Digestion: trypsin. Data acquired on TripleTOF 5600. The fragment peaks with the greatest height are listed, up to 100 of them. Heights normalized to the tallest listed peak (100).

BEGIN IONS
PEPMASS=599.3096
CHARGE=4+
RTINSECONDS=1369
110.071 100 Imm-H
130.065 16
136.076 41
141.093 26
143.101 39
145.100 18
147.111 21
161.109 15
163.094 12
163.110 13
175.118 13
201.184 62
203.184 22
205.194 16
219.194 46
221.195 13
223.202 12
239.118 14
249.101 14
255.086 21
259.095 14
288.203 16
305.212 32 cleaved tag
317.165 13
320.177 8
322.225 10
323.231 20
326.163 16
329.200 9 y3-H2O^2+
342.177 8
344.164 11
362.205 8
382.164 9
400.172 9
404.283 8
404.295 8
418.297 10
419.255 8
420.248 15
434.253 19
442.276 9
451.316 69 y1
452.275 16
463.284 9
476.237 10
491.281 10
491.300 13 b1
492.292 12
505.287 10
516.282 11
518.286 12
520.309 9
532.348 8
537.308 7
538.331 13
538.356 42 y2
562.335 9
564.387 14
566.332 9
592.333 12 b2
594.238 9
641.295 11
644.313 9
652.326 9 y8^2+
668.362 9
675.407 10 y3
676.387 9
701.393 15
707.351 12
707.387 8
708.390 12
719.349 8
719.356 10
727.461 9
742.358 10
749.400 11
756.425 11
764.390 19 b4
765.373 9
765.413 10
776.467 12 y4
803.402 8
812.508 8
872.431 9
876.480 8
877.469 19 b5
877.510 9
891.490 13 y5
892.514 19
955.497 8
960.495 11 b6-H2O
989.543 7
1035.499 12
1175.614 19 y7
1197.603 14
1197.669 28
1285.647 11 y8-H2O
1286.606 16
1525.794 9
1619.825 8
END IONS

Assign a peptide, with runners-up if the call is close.
[+304.2054]-WTDGLTLQHFDTHSK[+304.2054]
Confidence in the match: 0.99

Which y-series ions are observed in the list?
y1, y2, y3, y4, y5, y7 and y8.

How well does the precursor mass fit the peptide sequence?
-20.7 ppm, based on a calculated m/z of 599.3220.